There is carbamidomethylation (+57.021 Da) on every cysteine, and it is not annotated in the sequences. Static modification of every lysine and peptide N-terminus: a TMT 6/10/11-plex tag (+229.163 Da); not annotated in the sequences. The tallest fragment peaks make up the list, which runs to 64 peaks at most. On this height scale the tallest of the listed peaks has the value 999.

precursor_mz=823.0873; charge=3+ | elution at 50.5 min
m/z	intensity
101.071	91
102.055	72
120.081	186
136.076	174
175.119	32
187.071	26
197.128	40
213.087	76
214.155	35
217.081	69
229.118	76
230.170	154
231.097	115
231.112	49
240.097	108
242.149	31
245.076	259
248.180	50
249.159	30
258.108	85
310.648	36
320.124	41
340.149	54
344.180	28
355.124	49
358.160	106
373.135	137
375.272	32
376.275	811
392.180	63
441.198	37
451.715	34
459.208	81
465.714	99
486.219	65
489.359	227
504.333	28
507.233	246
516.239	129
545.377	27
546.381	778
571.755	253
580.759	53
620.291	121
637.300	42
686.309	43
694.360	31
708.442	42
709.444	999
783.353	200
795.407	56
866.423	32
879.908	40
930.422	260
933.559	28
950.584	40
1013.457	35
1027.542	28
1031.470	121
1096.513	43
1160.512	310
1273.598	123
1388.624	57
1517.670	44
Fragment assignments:
mz,ion
376.275,y(1)
489.359,y(2)
546.381,y(3)
709.444,y(4)
950.584,y(6)
620.291,b(3)
783.353,b(4)
930.422,b(5)
1031.470,b(6)
1160.512,b(7)
1273.598,b(8)
1388.624,b(9)
1517.670,b(10)
933.559,y(6)-NH3
866.423,b(5)-CH4SO
1013.457,b(6)-H2O
1096.513,b(7)-CH4SO
213.087,internal TE-H2O
214.155,internal QI-CO
217.081,internal DE-CO
229.118,internal ID
231.097,internal TE
240.097,internal EQ-H2O
242.149,internal QI
245.076,internal DE
258.108,internal EQ
340.149,internal EID-H2O
344.180,internal TEI
355.124,internal DEQ-H2O
358.160,internal EID
373.135,internal DEQ
459.208,internal TEID
486.219,internal IDEQ
101.071,immonium Q
102.055,immonium E
120.081,immonium F
136.076,immonium Y
230.170,whole tag
Suggested sequence: ENM(+15.99)YFTEIDEQIYGIK, 99%
Monoisotopic mass: 2466.2394 Da
Cleavages seen: 12 of 15
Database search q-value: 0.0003
Protein: Threonine--tRNA ligase (thrS, A0ABX6NJM7)
Protein's organism: Oceanidesulfovibrio marinus

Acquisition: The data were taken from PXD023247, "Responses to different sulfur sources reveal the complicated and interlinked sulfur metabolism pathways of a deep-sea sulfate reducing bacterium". The sample comes from Oceanidesulfovibrio marinus. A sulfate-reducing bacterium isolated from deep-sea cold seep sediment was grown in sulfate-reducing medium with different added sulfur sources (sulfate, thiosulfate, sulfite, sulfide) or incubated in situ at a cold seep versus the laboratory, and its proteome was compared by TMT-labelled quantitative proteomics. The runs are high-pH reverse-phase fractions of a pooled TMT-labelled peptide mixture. Experimental condition: run type: fraction series; strain: CS1; material: cells. Protease: trypsin. Instrument and fragmentation method: Q Exactive Plus, HCD.